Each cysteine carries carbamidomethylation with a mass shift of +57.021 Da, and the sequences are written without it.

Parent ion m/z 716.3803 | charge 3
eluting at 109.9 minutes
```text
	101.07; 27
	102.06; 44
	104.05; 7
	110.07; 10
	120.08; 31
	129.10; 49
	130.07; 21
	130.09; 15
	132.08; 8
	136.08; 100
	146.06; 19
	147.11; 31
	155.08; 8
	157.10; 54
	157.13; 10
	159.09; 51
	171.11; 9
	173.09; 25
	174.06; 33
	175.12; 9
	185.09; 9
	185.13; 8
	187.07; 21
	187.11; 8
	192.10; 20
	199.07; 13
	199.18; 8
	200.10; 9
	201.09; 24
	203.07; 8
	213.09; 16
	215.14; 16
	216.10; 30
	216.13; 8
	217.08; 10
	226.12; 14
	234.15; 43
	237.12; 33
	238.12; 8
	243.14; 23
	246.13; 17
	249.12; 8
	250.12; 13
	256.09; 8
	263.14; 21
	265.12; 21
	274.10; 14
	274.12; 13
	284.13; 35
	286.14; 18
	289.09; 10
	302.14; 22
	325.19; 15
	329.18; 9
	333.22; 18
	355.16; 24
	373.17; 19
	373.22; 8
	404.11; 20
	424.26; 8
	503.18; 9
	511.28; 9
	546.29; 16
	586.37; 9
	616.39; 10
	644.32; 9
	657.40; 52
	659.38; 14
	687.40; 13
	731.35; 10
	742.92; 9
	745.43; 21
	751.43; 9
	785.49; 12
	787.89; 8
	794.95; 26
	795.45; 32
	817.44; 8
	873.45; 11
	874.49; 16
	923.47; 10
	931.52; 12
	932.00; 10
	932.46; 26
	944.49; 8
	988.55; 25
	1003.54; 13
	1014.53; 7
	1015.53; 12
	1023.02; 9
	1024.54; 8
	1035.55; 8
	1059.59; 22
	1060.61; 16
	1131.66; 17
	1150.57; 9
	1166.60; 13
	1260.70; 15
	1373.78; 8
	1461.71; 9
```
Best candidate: VGESWSQLEAQFKPQVVSK (confidence 99%)
Calculated mass: 2146.1059 Da; Mass error: +6.1 ppm; Bonds covered: 14 of 18; From protein: Phosphatidylinositol-binding protein (CAALFM_C604100WA, A0A1D8PQC2); Protein positions: 98-116; Protein's organism: Candida albicans; Order taken from the database: A10-F12, P14-V16
Matched peaks: {"101.07": "imm(Q)", "102.06": "imm(E)", "120.08": "imm(F)", "129.10": "a2+", "130.09": "y1-NH3+", "147.11": "y1+", "157.10": "b2+", "159.09": "imm(W)", "216.13": "y2-H2O+", "234.15": "y2+", "274.10": "internal GES", "286.14": "b3+", "325.19": "internal PQV", "329.18": "internal SQL", "333.22": "y3+", "355.16": "b4-H2O+", "373.17": "b4+", "424.26": "internal PQVV", "657.40": "y6+", "687.40": "y12++", "742.92": "y13-NH3++", "751.43": "y13++", "785.49": "y7+", "794.95": "y14++", "795.45": "y14++ isotope", "1015.53": "y18-H2O++", "1024.54": "y18++", "1131.66": "y10+", "1260.70": "y11+", "1373.78": "y12+"}

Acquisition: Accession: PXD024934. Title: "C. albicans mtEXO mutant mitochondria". Material from Candida albicans was analysed. The sample: material: isolated mitochondria; extract: FASP trypsin digest. Digested with trypsin. Precursors were fragmented using HCD; instrument: LTQ Orbitrap Elite.